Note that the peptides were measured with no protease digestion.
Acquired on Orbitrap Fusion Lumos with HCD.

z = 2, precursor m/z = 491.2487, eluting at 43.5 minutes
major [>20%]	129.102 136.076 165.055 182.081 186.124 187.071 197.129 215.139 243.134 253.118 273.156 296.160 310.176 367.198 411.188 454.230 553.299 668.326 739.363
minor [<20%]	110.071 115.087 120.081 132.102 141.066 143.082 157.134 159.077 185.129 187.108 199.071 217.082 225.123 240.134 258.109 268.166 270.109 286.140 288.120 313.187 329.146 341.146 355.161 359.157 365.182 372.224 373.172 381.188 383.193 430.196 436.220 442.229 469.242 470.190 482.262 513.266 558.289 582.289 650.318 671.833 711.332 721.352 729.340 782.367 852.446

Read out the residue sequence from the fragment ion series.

Given a precursor m/z of 491.2487 and a charge of 2+, the neutral mass equals 980.483 Da.

y ladder, starting at 19.018 for water plus a proton, read from the C-terminus:
y1 182.081: +163.063 = Y
y2 310.176: +128.095 = K
y3 367.198: +57.022 = G
y4 454.230: +87.032 = S
y5 553.299: +99.069 = V
y6 668.326: +115.027 = D
y7 739.363: +71.037 = A
y8 852.446: +113.083 = L/I
Gap from the last y ion to MH+: 129.04 = E

It matches ELADVSGKY, which is 980.481 Da by calculation. The mass differences alone cannot distinguish L from I.

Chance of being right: 0.99
Marked peaks: {"y1": 182.081, "y2": 310.176, "y3": 367.198, "y4": 454.230, "y5": 553.299, "y6": 668.326, "y7": 739.363, "y8": 852.446, "b2": 243.134, "y4-H2O": 436.220, "y6-H2O": 650.318, "y7-H2O": 721.352, "b2-H2O": 225.123, "b3-H2O": 296.160, "b4-H2O": 411.188, "a2": 215.139, "internal LA-CO": 157.134, "internal AD-CO": 159.077, "internal LA": 185.129, "internal GK": 186.124, "internal AD": 187.071, "internal VS": 187.108, "internal SGK": 273.156, "internal ADV": 286.140, "internal DVSG": 359.157, "internal VSGK": 372.224, "internal ADVS": 373.172, "immonium Y": 136.076}